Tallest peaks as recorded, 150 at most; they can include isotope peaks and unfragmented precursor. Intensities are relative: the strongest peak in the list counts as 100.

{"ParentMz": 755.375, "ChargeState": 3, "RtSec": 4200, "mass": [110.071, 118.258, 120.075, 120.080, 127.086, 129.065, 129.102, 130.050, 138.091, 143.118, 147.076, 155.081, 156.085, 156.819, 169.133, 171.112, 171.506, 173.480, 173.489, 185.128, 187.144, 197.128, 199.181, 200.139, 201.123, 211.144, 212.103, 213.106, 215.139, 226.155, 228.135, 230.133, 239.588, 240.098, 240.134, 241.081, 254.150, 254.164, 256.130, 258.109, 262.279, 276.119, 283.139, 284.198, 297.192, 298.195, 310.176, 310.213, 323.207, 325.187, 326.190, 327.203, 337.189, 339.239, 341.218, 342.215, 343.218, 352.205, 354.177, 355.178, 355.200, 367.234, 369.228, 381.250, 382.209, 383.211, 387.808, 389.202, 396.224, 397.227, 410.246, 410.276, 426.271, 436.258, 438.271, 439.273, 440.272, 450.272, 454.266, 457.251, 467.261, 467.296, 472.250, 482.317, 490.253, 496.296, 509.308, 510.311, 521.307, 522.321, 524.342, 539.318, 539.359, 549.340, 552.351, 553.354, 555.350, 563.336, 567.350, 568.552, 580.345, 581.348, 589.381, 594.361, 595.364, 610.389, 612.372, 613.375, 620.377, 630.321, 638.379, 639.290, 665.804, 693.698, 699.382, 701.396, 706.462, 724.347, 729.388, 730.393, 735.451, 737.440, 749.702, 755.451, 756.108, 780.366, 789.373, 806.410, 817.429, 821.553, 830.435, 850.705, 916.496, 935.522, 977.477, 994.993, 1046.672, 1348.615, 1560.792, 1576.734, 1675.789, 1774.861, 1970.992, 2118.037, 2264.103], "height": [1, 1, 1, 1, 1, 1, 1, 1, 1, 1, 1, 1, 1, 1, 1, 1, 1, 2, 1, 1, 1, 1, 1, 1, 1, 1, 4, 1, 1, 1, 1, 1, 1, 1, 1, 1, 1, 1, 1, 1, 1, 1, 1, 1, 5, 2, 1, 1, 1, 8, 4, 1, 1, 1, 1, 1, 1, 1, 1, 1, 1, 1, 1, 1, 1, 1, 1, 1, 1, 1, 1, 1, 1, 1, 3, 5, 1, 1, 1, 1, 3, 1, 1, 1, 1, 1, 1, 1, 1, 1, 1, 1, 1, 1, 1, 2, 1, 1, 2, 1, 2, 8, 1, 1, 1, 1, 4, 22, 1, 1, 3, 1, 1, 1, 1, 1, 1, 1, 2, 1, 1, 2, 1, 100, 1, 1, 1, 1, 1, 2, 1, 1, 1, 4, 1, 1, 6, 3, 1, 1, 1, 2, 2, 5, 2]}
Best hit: RISDSAVTM(+15.99)DGQAVEVVTLEQ (prob. 0.99)
Mods: oxidation on M9
Chemical formula: C93H158N26O37S
Matched intensity: 11%
Backbone bonds with an ion: 14 of 20
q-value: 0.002
Protein's organism: Homo sapiens
Precursor neutral mass: 2263.103 Da
Order taken from the database: R1-D4, S5-A6, D10-Q12
Fragment matches: b20 = 2118.04, b13 = 1348.62, b19-H2O = 1970.99, p = 2264.10, b7 = 729.39, b17 = 1774.86, y1 = 147.08, b16 = 1675.79, b15 = 1576.73, b14^2 = 724.35, y1-NH3 = 130.05, b6 = 630.32, y2-H2O = 258.11, p-NH3^3 = 749.70, a7 = 701.40, b4 = 472.25, b9 = 977.48, b8 = 830.44, y2 = 276.12, b19^2 = 994.99, b12^2 = 639.29, y7 = 817.43, y8 = 916.50, b2-NH3^2 = 127.09, b13-H2O^2 = 665.80, y4 = 490.25, y3 = 389.20, y1-H2O = 129.07, b7 M+1 = 730.39

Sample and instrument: Organism of origin: Homo sapiens. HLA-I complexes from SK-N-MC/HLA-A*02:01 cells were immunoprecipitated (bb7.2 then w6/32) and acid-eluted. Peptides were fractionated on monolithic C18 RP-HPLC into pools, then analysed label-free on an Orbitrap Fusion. Sample details: run type: fraction series; strain: SK-N-MC expressing HLA-A*02:01; material: cells; health: Ewing sarcoma; treatment: untreated; extract: HLA class I peptides (bb7.2 immunoprecipitation); fraction: 10. Digestion protocol: none (no protease). Instrument used: Orbitrap Fusion.